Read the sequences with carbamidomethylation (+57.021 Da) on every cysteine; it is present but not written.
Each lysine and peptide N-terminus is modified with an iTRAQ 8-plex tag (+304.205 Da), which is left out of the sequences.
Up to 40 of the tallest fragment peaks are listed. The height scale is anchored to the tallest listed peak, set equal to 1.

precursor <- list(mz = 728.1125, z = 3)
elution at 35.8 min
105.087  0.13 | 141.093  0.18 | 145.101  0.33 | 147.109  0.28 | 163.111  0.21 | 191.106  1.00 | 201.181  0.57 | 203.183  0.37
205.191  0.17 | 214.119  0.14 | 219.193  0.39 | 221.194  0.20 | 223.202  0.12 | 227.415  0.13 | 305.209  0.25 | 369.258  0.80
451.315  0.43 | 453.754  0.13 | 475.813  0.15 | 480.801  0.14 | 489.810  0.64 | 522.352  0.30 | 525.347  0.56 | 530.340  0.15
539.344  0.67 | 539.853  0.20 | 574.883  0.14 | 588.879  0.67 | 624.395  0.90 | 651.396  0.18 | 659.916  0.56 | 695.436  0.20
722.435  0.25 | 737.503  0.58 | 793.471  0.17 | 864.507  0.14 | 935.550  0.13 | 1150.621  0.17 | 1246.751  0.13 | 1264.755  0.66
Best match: KPGSVVAAAAAEAK
Estimated probability: 99%
PTMs: only the fixed ones; Molecular formula: C76[13C]21H168N25[15N]3O27; Calculated monoisotopic mass: 2181.3249 Da; Precursor error: -4.2 ppm; Cleavages seen: 11 of 13; Order not shown by the fragments: P2-S4
Peak assignments:
b7^2 624.395
b1^2 369.258
b5^2 539.344
b6^2 588.879
b4^2 489.810
b1 737.503
b8^2 659.916
y1 451.315
y2 522.352
tag ion 305.209
y4 722.435
b9^2 695.436
y3 651.396
y5 793.471
b5-18^2 530.340
internal-AAA 214.119
b4-18^2 480.801
y6 864.507
y7 935.550

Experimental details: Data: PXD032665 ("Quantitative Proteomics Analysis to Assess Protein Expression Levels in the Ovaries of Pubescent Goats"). Organism: Capra hircus. Conditions of this sample: strain: Anhui white goat; material: ovary; itraq mix: prepubertal and pubertal ovaries. Digestion protease: trypsin. These spectra were measured on Q Exactive HF.